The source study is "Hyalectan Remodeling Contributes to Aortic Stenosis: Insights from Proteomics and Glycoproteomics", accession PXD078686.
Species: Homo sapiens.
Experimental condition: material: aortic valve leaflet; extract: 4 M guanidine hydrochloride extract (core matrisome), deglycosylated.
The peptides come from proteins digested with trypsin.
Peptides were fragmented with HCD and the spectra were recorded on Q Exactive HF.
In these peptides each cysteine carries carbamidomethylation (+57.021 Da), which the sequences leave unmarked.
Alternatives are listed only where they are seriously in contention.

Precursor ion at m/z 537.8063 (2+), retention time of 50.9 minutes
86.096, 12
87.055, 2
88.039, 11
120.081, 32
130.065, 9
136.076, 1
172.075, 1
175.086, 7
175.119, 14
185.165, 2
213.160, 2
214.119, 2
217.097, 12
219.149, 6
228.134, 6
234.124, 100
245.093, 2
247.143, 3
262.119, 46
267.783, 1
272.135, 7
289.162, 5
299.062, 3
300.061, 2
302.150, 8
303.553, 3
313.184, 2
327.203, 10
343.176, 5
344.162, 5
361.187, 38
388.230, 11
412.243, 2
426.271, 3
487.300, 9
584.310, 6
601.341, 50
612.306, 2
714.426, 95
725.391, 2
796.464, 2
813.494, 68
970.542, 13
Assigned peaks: 86.096 = immonium L/I; 87.055 = a1; 120.081 = immonium F; 175.119 = y1; 185.165 = internal-VI-CO; 213.160 = internal-VI; 214.119 = internal-NV; 219.149 = internal-FV-CO; 228.134 = internal-IN; 234.124 = a2; 245.093 = b2-NH3; 247.143 = internal-FV; 262.119 = b2; 272.135 = y2-NH3; 289.162 = y2; 327.203 = internal-VIN; 343.176 = b3-H2O; 344.162 = b3-NH3; 361.187 = b3; 388.230 = y3; 426.271 = internal-VINV; 487.300 = y4; 584.310 = y5-NH3; 601.341 = y5; 714.426 = y6; 796.464 = y7-NH3; 813.494 = y7
Top candidate: NFVINVVNR
Assignment confidence: very high
PTMs: none | Elemental formula: C48H79N15O13 | Calculated monoisotopic mass: 1073.5982 Da | Bond coverage: 7 of 8 | Neutral mass: 1073.598 Da | Residues the ladder does not order: N1-F2